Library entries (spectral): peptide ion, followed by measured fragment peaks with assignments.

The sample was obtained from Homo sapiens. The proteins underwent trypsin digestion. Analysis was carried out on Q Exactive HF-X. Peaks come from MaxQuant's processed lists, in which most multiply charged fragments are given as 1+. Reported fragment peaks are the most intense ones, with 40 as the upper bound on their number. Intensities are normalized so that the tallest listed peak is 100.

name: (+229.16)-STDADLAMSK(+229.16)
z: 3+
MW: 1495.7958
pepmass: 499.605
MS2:
101.071(7%)
104.053(11%) <M immonium>
110.071(23%)
120.081(21%)
136.076(8%)
175.119(16%)
183.149(8%)
213.463(6%)
213.652(7%)
230.170(68%) <whole tag>
288.203(9%)
289.207(13%) <a1+>
376.276(73%) <y1+>
386.260(10%)
463.308(48%) <y2+>
523.344(28%)
533.277(21%) <b3+>
594.349(30%) <y3+>
604.314(9%) <b4+>
633.396(8%)
635.378(9%)
665.386(8%) <y4+>
710.383(7%)
719.341(100%) <b5+>
832.425(14%) <b6+>
903.464(6%) <b7+>
1026.649(7%)
1043.679(21%)
1054.655(8%)
1071.675(18%)
1125.723(6%)
1142.748(37%)
1169.747(7%)
1170.746(18%)
1213.786(14%)
1241.781(20%)
1314.835(10%)
1324.818(23%)
1339.821(17%)
1495.956(7%)
Probability: 99%

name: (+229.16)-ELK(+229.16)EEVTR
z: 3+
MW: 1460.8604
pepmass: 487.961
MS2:
102.055(3%) <E immonium>
104.053(4%)
110.071(7%)
112.087(4%) <R-NH3 immonium>
158.092(6%) <y1-NH3+>
159.076(3%)
175.119(25%) <y1+>
187.071(5%)
213.159(6%)
230.170(22%) <whole tag>
259.140(4%) <y2-NH3+>
359.213(5%) <b1+>
375.235(6%) <y3+>
376.276(6%)
400.294(3%)
473.291(3%)
504.278(3%) <y4+>
586.378(5%)
657.415(6%)
829.555(4%) <b3+>
956.573(7%)
958.598(9%) <b4+>
1059.646(9%) <a5+>
1087.641(29%) <b5+>
1103.663(6%) <y7+>
1145.616(5%)
1147.610(6%)
1151.637(3%)
1153.629(4%)
1158.715(5%) <a6+>
1186.709(7%) <b6+>
1232.706(6%)
1286.721(6%)
1289.723(4%)
1303.741(58%)
1307.751(24%)
1443.859(4%)
1461.869(100%) <precursor+>
1633.877(3%)
1791.997(3%)
Probability: 99%

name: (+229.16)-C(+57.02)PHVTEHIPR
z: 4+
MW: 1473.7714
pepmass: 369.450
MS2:
110.071(100%) <H immonium>
120.081(7%)
158.092(4%) <y1-NH3+>
175.119(27%) <y1+>
200.641(5%)
213.557(4%)
230.171(24%) <whole tag>
255.145(10%) <y2-NH3+>
272.172(36%) <y2+>
285.135(3%)
376.275(26%)
385.255(7%) <y3+>
416.234(10%)
442.277(8%)
470.291(7%)
491.302(27%)
522.315(5%) <y4+>
529.318(4%)
583.387(4%)
596.317(37%) <a3+>
624.312(32%) <b3+>
627.413(22%)
628.361(15%)
655.372(11%)
695.386(4%) <a4+>
699.398(100%)
723.379(7%) <b4+>
737.450(8%)
775.428(3%)
779.394(11%)
806.417(13%) <b5-H2O+>
818.471(4%)
824.429(9%) <b5+>
846.466(11%)
911.505(5%)
935.460(5%) <b6-H2O+>
953.471(10%) <b6+>
955.531(22%)
1116.563(4%)
1476.051(3%)
Probability: 99%

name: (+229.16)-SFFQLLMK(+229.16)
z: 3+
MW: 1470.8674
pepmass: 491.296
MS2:
101.071(17%) <Q immonium>
104.053(3%) <M immonium>
120.081(52%) <F immonium>
169.133(6%)
173.149(1%)
175.156(2%)
188.159(1%)
197.128(2%)
199.180(3%)
206.092(2%)
214.154(1%)
217.137(3%)
230.161(2%)
230.170(23%) <whole tag>
248.180(2%)
276.134(1%) <internal FQ>
289.207(2%) <a1+>
306.173(3%)
314.686(1%)
317.202(12%) <b1+>
351.190(1%)
376.275(56%) <y1+>
378.241(1%)
436.275(12%) <a2+>
446.259(3%) <b2-H2O+>
464.270(75%) <b2+>
506.313(2%)
507.316(100%) <y2+>
583.344(15%) <a3+>
611.338(64%) <b3+>
620.399(39%) <y3+>
628.365(22%)
711.402(21%) <a4+>
733.483(11%) <y4+>
738.396(1%)
739.397(83%) <b4+>
807.459(5%)
824.487(5%) <a5+>
835.455(2%) <b5-NH3+>
852.481(15%) <b5+>
Probability: 99%

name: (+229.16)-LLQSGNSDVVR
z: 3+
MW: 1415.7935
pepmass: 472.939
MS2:
101.071(30%) <Q immonium>
102.055(12%)
110.071(32%)
120.081(13%)
158.092(15%) <y1-NH3+>
166.086(10%)
170.121(10%)
175.119(71%) <y1+>
201.123(14%)
225.637(11%)
230.170(76%) <whole tag>
243.155(10%)
248.181(18%)
257.161(13%) <y2-NH3+>
274.187(25%) <y2+>
298.671(9%)
305.161(9%)
315.259(25%) <a1+>
343.254(100%) <b1+>
345.225(9%)
358.228(20%)
367.229(18%)
373.256(52%) <y3+>
376.275(30%)
428.344(12%) <a2+>
445.261(27%)
456.339(90%) <b2+>
488.283(19%) <y4+>
544.331(16%)
575.315(31%) <y5+>
581.286(13%)
584.397(30%) <b3+>
653.419(12%) <b4-H2O+>
673.373(23%)
689.358(17%) <y6+>
710.329(17%)
729.352(9%) <y7-NH3+>
746.378(10%) <y7+>
833.411(17%) <y8+>
935.547(10%)
Probability: 99%

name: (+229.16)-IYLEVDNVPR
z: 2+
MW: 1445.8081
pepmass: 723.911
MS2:
110.071(15%)
120.081(9%)
136.076(10%) <Y immonium>
173.128(6%)
173.150(7%)
175.119(16%) <y1+>
176.160(6%)
181.072(8%)
188.160(6%)
213.117(13%)
226.119(8%)
230.170(100%) <whole tag>
255.145(9%) <y2-NH3+>
272.172(7%) <y2+>
288.203(15%)
315.259(9%) <a1+>
329.239(7%)
343.254(15%) <b1+>
376.276(31%)
433.297(9%)
485.283(19%) <y4+>
489.360(20%)
506.318(6%) <b2+>
537.869(9%)
748.447(8%) <b4+>
801.576(16%)
915.536(8%)
941.514(10%) <y8+>
959.703(55%)
962.542(7%) <b6+>
1203.771(10%)
1245.760(22%)
1248.768(12%)
1271.741(26%)
1274.749(13%)
1288.676(7%)
1291.683(6%)
1403.890(58%)
1429.870(58%)
1446.897(20%)
Probability: 99%